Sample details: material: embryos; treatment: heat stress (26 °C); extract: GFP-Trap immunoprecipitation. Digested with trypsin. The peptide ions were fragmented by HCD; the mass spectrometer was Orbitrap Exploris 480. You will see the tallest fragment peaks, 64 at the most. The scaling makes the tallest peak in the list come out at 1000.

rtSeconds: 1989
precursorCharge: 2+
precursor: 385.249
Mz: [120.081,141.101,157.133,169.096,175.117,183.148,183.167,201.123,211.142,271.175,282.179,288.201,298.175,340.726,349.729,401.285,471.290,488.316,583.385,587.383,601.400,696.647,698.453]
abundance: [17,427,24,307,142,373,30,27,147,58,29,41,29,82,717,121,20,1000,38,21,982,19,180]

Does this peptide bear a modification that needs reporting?
No, none.

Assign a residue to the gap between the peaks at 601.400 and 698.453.
Subtraction gives 97.053, which matches the residue mass of proline (P) (97.053).

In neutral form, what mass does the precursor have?
M = (m/z − 1.00728) × 2 = 768.483 Da.

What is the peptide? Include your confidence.
APLSIIR, secure

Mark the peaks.
a(2) (141.101) | b(2) (169.096) | y(1) (175.117) | int. PL-28 (183.148) | int. LS (201.123) | int. PL (211.142) | y(2)-17 (271.175) | b(3) (282.179) | y(2) (288.201) | int. PLS (298.175) | y(6)-18(2+) (340.726) | y(6)(2+) (349.729) | y(3) (401.285) | y(4)-17 (471.290) | y(4) (488.316) | y(5)-18 (583.385) | y(5) (601.400) | y(6) (698.453)

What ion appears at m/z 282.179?
The annotation at m/z 282.179 is b(3), which stands for the first 3 residues (APL), charge 1+.

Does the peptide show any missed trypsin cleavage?
No, none.

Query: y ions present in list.
y1, y2, y3, y4, y5 and y6.

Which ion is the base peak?
Peak at m/z 488.316, assigned y(4): the last 4 residues (SIIR), charge 1+.